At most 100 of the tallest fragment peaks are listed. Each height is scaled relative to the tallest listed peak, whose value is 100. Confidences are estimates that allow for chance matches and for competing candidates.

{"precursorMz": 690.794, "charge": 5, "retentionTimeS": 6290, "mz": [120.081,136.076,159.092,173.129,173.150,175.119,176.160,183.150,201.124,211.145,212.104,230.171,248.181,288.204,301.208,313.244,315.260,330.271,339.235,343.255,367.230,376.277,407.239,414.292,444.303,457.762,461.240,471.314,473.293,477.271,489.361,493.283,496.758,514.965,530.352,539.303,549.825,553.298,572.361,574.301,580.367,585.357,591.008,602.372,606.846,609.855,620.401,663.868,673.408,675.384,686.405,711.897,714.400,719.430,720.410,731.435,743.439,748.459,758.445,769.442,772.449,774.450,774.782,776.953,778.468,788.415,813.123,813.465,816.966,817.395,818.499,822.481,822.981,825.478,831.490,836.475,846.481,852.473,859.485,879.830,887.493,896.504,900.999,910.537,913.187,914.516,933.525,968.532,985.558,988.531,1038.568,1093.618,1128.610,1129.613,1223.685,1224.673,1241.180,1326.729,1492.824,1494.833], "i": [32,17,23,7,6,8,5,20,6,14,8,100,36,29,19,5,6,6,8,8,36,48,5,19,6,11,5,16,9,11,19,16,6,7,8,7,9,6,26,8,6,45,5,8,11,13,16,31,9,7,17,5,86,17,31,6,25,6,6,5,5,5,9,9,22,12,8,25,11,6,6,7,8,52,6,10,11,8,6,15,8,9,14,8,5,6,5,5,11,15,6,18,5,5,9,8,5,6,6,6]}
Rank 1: [TMT6plex]-AIGNEVTVDK[TMT6plex]WEPLLNNLGHVC[Carbamidomethyl]RK[TMT6plex] [99%]
Modifications: a TMT 6/10/11-plex tag on the N-terminus, a TMT 6/10/11-plex tag on K10, carbamidomethylation on C22 and a TMT 6/10/11-plex tag on K24 | Elemental formula: C145[13C]12H256N39[15N]3O42S | Calculated mass: 3448.9222 Da | Explained intensity: 60% | Bond coverage: 19 of 23 | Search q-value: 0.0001 | Taxon: Mus musculus | Residues whose order the peaks leave open: G19-R23
Matched peaks: whole tag (230.171), b5 (714.400), y12++ (825.478), y1 (376.277), b4 (585.357), y9++ (663.868), y10++ (720.410), internal VDK[TMT6plex] (572.361), b10++ (743.439), b6 (813.465), immonium W (159.092), internal PL-CO (183.150), b2 (414.292), b1 (301.208), a5 (686.405), y6++ (493.283), b3 (471.314), y18+++ (879.830), b12++ (900.999), internal PL (211.145), internal DK[TMT6plex]WE (788.415), y8++ (606.846), y6 (985.558), y12-NH3++ (816.966), b11++ (836.475), internal DK[TMT6plex] (473.293), y7++ (549.825), b7-H2O (896.504), y15+++ (774.782), internal TVDK[TMT6plex] (673.408), y11++ (776.953), b18-NH3++ (1224.673), y16+++ (813.123), internal VT-CO (173.129), y3-NH3 (675.384), internal VT (201.124), b7 (914.516), y9 (1326.729), internal VDK[TMT6plex]W (758.445), y10-NH3++ (711.897), y6-NH3 (968.532), b9 13C (1129.613), internal LGHV (407.239), y4-NH3 (774.450), b9 (1128.610)

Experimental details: The sample comes from Mus musculus. Experimental condition: material: spinal cord, Triton X-100 insoluble fraction; extract: 0.5% Triton X-100 insoluble fraction. Enzyme: trypsin. Mass spectrometer: Orbitrap Fusion Lumos.